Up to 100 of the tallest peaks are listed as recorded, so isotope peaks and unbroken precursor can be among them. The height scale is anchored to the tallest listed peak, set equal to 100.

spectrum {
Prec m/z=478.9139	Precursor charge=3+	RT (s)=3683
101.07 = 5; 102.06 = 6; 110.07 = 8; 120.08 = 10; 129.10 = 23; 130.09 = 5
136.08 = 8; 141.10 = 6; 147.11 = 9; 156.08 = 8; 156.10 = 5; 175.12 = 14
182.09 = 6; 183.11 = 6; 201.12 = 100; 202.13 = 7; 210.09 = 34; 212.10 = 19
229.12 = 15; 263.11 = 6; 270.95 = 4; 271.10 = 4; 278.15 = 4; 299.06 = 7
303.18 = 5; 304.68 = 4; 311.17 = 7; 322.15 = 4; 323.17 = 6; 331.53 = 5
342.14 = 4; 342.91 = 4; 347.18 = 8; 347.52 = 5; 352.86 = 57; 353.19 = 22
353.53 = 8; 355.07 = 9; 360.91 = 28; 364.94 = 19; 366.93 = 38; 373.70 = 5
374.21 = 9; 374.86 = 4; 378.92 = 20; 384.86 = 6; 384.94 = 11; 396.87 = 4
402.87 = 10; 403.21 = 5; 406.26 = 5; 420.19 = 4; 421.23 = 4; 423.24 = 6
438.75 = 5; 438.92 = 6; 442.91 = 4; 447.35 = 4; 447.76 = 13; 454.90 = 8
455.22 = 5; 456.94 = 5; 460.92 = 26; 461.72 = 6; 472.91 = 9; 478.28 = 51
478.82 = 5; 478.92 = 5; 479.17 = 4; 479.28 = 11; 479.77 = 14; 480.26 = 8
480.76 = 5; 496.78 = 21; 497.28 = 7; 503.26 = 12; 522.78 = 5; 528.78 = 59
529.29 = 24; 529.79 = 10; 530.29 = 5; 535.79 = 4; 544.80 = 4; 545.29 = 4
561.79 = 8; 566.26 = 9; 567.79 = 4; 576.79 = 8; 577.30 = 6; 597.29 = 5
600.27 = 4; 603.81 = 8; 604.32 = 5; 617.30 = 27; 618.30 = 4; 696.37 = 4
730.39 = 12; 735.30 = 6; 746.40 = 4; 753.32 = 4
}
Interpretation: no reliable match
Precursor neutral mass: 1433.720 Da

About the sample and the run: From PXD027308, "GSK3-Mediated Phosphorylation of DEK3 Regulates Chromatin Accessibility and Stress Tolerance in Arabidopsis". The sample was prepared from Arabidopsis thaliana. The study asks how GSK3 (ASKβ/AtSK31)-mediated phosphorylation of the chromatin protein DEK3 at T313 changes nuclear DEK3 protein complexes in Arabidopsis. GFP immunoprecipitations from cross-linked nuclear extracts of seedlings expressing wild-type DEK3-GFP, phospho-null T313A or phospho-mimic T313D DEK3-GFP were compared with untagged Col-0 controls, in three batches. Conditions of this sample: material: seedling nuclei; time: 10 days old; genotype: DEK3 T313D-GFP (phospho-mimic); treatment: GFP immunoprecipitation; extract: anti-GFP pull-down of cross-linked nuclear extract. For digestion, trypsin was used. The mass spectrometer used was Q Exactive, with HCD as the fragmentation method.